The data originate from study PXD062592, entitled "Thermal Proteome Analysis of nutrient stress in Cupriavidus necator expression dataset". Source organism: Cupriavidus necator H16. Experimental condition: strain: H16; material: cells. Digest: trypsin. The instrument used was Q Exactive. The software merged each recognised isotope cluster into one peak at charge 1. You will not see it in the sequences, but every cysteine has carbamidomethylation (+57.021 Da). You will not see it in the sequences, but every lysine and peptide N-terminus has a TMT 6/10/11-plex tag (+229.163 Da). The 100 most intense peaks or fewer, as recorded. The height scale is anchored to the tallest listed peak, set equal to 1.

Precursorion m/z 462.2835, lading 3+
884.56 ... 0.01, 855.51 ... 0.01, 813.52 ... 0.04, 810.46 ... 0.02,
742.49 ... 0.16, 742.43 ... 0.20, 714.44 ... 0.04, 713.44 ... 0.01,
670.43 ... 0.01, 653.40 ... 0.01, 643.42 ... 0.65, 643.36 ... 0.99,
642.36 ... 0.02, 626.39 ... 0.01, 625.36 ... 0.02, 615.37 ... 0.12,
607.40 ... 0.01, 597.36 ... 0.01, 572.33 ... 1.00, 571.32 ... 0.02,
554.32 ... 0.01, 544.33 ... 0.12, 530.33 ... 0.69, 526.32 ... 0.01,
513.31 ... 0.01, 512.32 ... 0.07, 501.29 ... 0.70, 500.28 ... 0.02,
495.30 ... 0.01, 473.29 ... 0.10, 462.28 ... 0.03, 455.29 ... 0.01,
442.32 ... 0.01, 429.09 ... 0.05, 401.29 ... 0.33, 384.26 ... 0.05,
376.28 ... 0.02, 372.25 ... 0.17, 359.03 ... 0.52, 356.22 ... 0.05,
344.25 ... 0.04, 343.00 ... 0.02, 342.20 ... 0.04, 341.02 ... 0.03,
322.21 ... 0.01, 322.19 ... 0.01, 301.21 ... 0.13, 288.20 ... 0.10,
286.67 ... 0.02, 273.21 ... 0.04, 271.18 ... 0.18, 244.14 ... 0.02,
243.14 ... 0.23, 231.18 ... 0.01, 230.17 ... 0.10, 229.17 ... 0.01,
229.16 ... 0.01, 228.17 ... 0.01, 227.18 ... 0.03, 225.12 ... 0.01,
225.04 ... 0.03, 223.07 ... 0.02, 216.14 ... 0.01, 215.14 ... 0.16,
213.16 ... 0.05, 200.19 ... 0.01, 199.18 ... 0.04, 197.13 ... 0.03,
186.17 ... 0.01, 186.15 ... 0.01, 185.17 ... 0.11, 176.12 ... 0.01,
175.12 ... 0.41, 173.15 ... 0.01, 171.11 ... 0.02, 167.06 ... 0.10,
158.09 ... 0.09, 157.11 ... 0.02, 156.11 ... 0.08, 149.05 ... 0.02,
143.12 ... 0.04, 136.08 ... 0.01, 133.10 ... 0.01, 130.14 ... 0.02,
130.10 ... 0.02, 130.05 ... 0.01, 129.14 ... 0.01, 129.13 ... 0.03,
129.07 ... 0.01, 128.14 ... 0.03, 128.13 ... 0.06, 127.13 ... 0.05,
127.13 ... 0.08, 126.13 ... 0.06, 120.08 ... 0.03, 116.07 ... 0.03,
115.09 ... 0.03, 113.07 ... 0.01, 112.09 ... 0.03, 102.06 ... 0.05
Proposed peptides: {"AAEAAVIEILR": "99%"}
Molecular formula: C59[13C]4H110N15[15N]O18
Theoretical neutral mass: 1383.8289 Da
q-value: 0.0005
Protein match: Inositol-1-monophosphatase (suhB, Q0KCB6)
Position in protein: 46-56
Organism: Cupriavidus necator
Residues the ladder does not order: none
Labelled peaks:
ion	m/z
imm(E)	102.06
imm(R-NH3)	112.09
reporter	126.13
reporter	127.13
reporter	127.13
reporter	128.13
reporter	128.14
reporter	129.13
reporter	129.14
reporter	130.14
int. AV-CO	143.12
y1-H2O	157.11
y1-NH3	158.09
int. AV	171.11
y1	175.12
y1 M+1	176.12
int. VI-CO	185.17
int. VI-CO M+1	186.17
int. IL-CO	199.18
int. IL-CO M+1	200.19
int. VI	213.16
int. IE-CO	215.14
int. IE-CO M+1	216.14
int. IE-H2O	225.12
int. IL	227.18
intact tag	230.17
intact tag M+1	231.18
int. IE	243.14
int. IE M+1	244.14
y2-NH3	271.18
a1	273.21
y2	288.20
b1	301.21
y5^2+	322.21
int. VIE	342.20
a2	344.25
int. IEI	356.22
b2	372.25
y3-NH3	384.26
y3	401.29
int. VIEI	455.29
a3	473.29
b3	501.29
y4-H2O	512.32
y4-NH3	513.31
y4	530.33
a4	544.33
b4-H2O	554.32
b4	572.33
a5	615.37
b5-H2O	625.36
y5-NH3	626.39
b5	643.36
y5	643.42
a6	714.44
b6	742.43
y6	742.49
y7	813.52
b7	855.51
y8	884.56